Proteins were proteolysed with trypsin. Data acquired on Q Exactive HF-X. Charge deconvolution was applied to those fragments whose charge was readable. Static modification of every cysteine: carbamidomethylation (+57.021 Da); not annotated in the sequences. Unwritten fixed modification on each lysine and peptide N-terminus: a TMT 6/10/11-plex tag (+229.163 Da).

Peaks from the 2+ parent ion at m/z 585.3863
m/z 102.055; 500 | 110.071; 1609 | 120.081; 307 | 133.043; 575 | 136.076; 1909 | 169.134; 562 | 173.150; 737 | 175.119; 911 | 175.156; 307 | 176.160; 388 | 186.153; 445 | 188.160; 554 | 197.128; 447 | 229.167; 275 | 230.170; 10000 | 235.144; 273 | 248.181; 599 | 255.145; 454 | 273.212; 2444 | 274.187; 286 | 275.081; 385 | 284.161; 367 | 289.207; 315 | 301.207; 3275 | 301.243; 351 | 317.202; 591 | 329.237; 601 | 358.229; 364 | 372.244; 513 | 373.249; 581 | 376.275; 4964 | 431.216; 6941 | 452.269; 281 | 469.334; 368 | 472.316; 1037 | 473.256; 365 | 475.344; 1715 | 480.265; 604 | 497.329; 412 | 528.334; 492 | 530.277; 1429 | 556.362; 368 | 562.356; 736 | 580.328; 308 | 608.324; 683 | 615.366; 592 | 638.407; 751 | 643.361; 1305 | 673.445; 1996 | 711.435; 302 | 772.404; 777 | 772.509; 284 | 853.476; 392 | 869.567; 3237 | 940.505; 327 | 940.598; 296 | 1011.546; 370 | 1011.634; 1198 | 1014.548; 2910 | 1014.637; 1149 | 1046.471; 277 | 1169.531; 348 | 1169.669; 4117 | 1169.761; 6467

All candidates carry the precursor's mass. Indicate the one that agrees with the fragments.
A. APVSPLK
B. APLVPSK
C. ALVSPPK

Select A (APVSPLK). The number of matched b and y ions is 6 for A, 4 for B and 3 for C.

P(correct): 85%
Matched peaks: 230.170 whole tag, 273.212 a1+, 284.161 int PVS, 301.207 b1+, 376.275 y1+, 469.334 a3+, 497.329 b3+, 673.445 y4+, 772.509 y5+, 869.567 y6+, 1169.761 precursor+